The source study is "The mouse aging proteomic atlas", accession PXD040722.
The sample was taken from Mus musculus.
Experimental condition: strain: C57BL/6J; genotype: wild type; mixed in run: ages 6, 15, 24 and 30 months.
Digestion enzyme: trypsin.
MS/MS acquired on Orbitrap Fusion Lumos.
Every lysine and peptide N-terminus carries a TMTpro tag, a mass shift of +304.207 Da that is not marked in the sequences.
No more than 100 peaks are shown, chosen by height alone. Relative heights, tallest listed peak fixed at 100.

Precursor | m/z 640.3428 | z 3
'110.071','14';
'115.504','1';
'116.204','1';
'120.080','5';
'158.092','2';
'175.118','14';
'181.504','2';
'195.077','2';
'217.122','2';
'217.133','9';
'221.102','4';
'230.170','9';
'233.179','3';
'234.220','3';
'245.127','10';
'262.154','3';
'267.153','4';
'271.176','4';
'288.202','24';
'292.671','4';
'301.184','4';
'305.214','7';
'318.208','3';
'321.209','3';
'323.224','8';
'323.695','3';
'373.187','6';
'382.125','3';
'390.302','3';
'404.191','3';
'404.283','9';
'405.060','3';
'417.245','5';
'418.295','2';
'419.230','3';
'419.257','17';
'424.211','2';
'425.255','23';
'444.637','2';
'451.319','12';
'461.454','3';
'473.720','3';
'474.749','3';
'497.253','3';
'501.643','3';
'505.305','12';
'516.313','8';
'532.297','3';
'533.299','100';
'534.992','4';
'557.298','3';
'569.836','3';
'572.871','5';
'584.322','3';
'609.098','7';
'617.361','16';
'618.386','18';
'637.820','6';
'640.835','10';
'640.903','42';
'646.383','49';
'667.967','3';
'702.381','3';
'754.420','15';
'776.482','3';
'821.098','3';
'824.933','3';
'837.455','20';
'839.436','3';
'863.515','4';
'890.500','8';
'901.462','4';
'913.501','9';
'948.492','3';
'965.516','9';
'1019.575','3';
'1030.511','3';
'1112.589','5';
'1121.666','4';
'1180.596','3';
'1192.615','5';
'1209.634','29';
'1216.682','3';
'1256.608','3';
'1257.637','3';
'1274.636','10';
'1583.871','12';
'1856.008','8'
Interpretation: NNIPFQM[+15.9949]HTVELR [99%]
PTMs: oxidation on M7
Chemical formula: C78[13C]7H136N22[15N]2O24S
Monoisotopic mass: 1918.0056 Da
Precursor error: +0.5 ppm
Share of listed intensity explained: 57%
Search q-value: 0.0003
Protein match: Glutathione S-transferase theta-1 (Gstt1, Q64471)
Neutral mass: 1918.007 Da
Stretches of unproven order: P4-F5
Fragment matches:
  110.071 H immonium
  120.080 F immonium
  158.092 y1-NH3
  175.118 y1
  217.133 internal PF-CO
  245.127 internal PF
  271.176 y2-NH3
  288.202 y2
  305.214 cleaved tag
  373.187 internal PFQ
  417.245 y3
  419.257 b1
  505.305 a2
  516.313 y4
  533.299 b2
  617.361 y5
  618.386 a3
  646.383 b3
  754.420 y6
  837.455 y7-CH4SO
  890.500 b5
  901.462 y7
  965.516 y8-CH4SO
  1112.589 y9-CH4SO
  1209.634 y10-CH4SO
  1256.608 y10-NH3